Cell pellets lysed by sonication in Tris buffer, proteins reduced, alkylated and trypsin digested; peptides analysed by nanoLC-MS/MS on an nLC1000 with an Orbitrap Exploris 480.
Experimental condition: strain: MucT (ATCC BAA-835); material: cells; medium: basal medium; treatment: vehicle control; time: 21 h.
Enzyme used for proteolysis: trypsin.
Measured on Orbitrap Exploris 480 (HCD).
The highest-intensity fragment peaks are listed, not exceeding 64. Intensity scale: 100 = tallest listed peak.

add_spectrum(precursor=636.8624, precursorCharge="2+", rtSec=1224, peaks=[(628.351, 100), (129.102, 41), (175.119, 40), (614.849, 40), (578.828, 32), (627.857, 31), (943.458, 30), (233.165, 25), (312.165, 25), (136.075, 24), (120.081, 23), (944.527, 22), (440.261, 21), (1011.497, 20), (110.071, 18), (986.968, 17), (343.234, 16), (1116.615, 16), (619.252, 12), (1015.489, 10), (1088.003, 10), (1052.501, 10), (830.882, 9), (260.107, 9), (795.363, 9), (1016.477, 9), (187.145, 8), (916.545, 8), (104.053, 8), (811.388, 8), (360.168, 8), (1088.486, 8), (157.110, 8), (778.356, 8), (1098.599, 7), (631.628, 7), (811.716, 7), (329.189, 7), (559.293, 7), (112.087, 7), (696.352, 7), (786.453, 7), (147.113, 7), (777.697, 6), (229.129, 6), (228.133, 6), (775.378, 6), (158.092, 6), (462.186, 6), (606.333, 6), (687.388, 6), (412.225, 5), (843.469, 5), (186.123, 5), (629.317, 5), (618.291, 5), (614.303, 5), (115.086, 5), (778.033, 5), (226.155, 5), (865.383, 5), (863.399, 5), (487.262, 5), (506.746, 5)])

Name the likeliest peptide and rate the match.
RGVQFVVGTPGR (confidence 99%)

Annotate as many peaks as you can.
112.087: immonium R-NH3, 120.081: immonium F, 158.092: y1-NH3, 175.119: y1, 312.165: y3-NH3, 329.189: y3, 412.225: y4-H2O, 487.262: y5, 627.857: prec-H2O++, 628.351: prec-NH3++, 687.388: b6, 786.453: b7, 843.469: b8, 944.527: b9, 1098.599: b11, 1116.615: y11